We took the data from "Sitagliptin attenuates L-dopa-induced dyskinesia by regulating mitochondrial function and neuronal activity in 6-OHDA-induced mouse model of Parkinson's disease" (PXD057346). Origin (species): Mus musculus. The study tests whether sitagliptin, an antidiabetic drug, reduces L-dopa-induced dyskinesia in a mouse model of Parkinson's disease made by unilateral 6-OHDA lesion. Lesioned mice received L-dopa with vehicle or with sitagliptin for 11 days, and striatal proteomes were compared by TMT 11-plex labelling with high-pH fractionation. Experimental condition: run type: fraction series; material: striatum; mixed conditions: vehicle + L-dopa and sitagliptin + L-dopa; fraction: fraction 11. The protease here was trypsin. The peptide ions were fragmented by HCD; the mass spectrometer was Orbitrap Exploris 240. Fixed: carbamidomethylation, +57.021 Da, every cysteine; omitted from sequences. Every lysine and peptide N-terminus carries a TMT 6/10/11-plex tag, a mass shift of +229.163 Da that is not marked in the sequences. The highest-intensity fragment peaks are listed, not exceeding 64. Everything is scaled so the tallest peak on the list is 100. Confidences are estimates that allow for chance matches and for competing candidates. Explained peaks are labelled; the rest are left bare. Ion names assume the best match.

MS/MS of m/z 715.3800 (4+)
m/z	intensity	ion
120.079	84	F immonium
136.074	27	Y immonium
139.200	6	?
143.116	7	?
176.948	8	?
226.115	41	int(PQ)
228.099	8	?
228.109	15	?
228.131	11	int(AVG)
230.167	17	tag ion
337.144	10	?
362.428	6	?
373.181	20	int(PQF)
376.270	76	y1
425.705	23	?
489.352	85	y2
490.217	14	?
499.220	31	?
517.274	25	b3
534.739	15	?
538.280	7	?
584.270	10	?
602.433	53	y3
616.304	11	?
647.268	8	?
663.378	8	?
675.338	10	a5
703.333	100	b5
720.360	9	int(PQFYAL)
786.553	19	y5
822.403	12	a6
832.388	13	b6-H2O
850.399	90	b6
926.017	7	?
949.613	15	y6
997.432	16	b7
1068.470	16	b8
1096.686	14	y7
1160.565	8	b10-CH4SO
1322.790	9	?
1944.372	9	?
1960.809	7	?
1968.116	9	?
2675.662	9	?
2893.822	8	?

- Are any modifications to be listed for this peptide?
  Yes. To be listed: oxidation on M7.

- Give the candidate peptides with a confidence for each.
  * TADGEFM[Oxidation]AVGAIEPQFYALLLK [99%]

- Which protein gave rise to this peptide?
  Alpha-methylacyl-CoA racemase (Amacr, O09174), residues 224 to 245.

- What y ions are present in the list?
  y1, y2, y3, y5, y6 and y7.